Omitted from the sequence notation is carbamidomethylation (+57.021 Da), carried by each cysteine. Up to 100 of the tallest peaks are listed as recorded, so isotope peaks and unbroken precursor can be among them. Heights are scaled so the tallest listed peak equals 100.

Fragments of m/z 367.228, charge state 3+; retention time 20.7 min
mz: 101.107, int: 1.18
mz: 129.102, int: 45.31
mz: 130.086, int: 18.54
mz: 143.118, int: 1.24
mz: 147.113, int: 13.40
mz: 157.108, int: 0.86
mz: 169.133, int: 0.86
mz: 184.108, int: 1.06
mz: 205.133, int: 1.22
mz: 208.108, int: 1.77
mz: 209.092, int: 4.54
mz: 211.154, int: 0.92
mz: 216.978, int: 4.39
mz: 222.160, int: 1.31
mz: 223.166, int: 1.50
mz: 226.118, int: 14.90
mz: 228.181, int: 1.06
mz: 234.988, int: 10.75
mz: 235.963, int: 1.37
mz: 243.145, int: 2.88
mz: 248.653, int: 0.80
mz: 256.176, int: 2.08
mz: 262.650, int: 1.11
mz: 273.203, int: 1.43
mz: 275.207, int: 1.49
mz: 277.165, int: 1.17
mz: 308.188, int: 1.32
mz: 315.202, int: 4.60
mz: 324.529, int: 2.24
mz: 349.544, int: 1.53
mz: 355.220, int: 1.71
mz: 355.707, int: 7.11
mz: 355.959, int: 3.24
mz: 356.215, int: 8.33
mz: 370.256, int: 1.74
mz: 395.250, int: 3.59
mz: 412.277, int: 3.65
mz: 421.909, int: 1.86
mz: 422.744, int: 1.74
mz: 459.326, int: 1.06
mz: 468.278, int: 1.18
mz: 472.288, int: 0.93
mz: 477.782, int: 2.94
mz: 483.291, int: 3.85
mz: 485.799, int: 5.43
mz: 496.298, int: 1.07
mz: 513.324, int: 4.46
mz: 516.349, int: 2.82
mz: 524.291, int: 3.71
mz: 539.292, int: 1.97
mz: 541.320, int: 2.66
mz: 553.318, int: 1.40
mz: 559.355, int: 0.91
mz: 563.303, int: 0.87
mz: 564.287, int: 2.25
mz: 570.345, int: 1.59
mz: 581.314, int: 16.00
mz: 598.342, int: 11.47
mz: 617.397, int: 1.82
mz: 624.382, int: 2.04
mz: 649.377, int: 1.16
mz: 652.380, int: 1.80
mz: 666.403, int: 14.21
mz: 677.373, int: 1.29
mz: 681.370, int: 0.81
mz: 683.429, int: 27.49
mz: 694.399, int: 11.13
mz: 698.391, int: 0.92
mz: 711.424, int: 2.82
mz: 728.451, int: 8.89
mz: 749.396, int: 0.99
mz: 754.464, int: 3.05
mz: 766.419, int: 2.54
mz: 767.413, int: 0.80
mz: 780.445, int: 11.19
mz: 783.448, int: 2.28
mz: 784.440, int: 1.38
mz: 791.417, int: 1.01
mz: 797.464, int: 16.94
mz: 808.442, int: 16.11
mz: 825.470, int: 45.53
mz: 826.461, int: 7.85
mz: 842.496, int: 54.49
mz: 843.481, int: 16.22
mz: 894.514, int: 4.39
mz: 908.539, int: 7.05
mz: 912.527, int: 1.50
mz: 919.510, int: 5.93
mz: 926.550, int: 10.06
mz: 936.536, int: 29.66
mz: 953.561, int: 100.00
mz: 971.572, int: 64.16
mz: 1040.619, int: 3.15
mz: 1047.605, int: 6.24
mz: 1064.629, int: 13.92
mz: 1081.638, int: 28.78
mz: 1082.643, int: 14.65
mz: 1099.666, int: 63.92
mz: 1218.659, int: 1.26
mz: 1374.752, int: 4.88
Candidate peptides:
1. RVREGINKK: 99%
Chemical formula: C46H86N18O13
Calculated mass: 1098.6622 Da
Organism: Homo sapiens
Residues the ladder does not order: none
Peaks accounted for: 101.107 Imm-K, 129.102 y1-H2O, 130.086 y1-NH3, 147.113 y1, 228.181 a2, 256.176 b2, 262.650 b4-NH3(2+), 275.207 y2, 356.215 b6(2+), 395.250 b3-NH3, 412.277 b3, 468.278 b8-H2O(2+), 472.288 y8(2+), 513.324 a4, 524.291 b4-NH3, 541.320 b4, 559.355 y5, 570.345 a5, 581.314 b5-NH3, 598.342 b5, 683.429 a6, 694.399 b6-NH3, 711.424 b6, 808.442 b7-NH3, 825.470 b7, 936.536 b8-NH3, 953.561 b8, 1099.666 precursor

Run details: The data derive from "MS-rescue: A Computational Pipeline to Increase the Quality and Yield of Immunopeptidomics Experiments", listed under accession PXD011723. The sample originates from Homo sapiens. No protease step here; the peptides were measured undigested. The instrument used was Orbitrap Fusion Lumos.